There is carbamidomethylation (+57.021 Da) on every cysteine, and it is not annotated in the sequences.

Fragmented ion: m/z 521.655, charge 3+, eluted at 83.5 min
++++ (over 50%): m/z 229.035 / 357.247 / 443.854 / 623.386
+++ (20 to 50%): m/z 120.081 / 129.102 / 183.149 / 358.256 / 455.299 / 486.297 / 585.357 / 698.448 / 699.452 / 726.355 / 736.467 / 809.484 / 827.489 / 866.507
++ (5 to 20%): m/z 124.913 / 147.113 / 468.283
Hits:
* KNVIPALELVEPIK (99%)
Modified residues: none
Molecular formula: C73H127N17O20
Theoretical neutral mass: 1561.9443 Da
Intensity explained: 63%
Source protein: Prosaposin (PSAP, P07602)
Position in protein: 290-303
Peak assignments: {"y1-18": 129.102, "y1": 147.113, "y3": 357.247, "b4": 455.299, "y4-18": 468.283, "y4": 486.297, "y5": 585.357, "b6": 623.386, "y6": 698.448, "b7": 736.467, "y7-18": 809.484, "y7": 827.489}

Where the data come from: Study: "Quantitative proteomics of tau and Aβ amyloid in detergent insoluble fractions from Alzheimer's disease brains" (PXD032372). The sample is from Homo sapiens. Sample conditions: material: frontal cortex; clinical group: Alzheimer's disease. Protein cleavage by Lys-N. The instrument was Orbitrap Eclipse, and the fragmentation method was HCD.